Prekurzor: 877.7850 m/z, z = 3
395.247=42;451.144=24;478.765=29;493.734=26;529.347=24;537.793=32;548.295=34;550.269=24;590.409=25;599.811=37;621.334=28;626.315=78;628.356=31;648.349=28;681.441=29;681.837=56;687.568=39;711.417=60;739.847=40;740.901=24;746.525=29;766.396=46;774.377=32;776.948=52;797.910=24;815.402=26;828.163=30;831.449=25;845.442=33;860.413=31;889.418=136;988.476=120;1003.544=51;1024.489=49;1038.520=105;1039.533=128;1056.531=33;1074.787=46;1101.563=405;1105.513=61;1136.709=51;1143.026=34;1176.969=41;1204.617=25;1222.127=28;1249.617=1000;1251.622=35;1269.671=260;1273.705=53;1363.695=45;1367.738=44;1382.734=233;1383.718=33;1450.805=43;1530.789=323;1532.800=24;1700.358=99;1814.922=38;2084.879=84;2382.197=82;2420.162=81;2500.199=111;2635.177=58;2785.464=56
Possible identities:
* FRENVQDVLPALPNPDDYFLLR, probability 90%
Precursor mass error: -6.1 ppm
Bonds covered: 8 of 21
Order not fixed by the main ion series: F1-Q6, A11-L12, P13-N14, P15-D17, Y18-R22
Fragment assignments:
395.247=42 "?";451.144=24 "?";478.765=29 "?";493.734=26 "?";529.347=24 "?";537.793=32 "?";548.295=34 "?";550.269=24 "?";590.409=25 "?";599.811=37 "b10 2+";621.334=28 "?";626.315=78 "?";628.356=31 "?";648.349=28 "?";681.441=29 "?";681.837=56 "?";687.568=39 "?";711.417=60 "y5";739.847=40 "?";740.901=24 "?";746.525=29 "?";766.396=46 "?";774.377=32 "b6";776.948=52 "?";797.910=24 "?";815.402=26 "?";828.163=30 "?";831.449=25 "?";845.442=33 "?";860.413=31 "?";889.418=136 "b7";988.476=120 "b8";1003.544=51 "?";1024.489=49 "?";1038.520=105 "y8";1039.533=128 "?";1056.531=33 "?";1074.787=46 "?";1101.563=405 "b9";1105.513=61 "?";1136.709=51 "?";1143.026=34 "?";1176.969=41 "?";1204.617=25 "?";1222.127=28 "?";1249.617=1000 "y10";1251.622=35 "?";1269.671=260 "?";1273.705=53 "?";1363.695=45 "?";1367.738=44 "?";1382.734=233 "b12";1383.718=33 "?";1450.805=43 "?";1530.789=323 "y13";1532.800=24 "?";1700.358=99 "?";1814.922=38 "?";2084.879=84 "?";2382.197=82 "?";2420.162=81 "?";2500.199=111 "?";2635.177=58 "?";2785.464=56 "?"

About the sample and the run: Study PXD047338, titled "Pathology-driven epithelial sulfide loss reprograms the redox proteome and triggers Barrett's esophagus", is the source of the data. The sample was taken from Homo sapiens. Sample details: material: esophageal biopsy. Enzyme: trypsin. Spectrometer: timsTOF Pro 2.